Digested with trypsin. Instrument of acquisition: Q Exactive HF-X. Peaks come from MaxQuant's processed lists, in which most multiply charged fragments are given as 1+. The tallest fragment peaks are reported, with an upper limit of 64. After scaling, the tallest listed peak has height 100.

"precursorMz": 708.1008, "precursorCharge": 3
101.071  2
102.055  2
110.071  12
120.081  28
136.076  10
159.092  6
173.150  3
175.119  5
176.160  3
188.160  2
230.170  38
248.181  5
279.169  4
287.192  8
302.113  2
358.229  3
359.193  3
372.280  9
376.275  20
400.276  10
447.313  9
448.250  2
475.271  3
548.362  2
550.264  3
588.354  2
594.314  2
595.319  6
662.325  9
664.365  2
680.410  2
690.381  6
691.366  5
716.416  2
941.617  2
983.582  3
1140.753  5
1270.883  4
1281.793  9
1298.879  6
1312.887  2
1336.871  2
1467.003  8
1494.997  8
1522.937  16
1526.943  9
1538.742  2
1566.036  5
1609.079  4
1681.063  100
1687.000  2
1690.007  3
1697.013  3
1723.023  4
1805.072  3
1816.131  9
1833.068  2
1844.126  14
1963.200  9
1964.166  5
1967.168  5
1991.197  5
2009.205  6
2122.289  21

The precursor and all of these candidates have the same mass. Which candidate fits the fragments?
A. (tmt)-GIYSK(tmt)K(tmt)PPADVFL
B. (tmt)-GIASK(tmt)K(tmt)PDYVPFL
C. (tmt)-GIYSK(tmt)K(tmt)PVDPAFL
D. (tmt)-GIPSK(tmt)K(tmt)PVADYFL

D
b and y ions matched to peaks: 6 for A, 6 for B, 6 for C and 11 for D.

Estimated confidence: 99%
Interpreted peaks: 1681.06 [b_10], 230.17 [tag ion], 120.08 [immonium F], 2122.29 [p], 1844.13 [b_11], 400.28 [b_2], 136.08 [immonium Y], 1816.13 [a_11], 1963.20 [a_12], 372.28 [a_2], 1495.00 [b_8], 1467.00 [a_8], 287.19 [b_1], 1298.88 [b_6], 1566.04 [b_9], 1991.20 [b_12], 279.17 [y_2], 1270.88 [a_6], 1723.02 [y_11], 941.62 [b_5]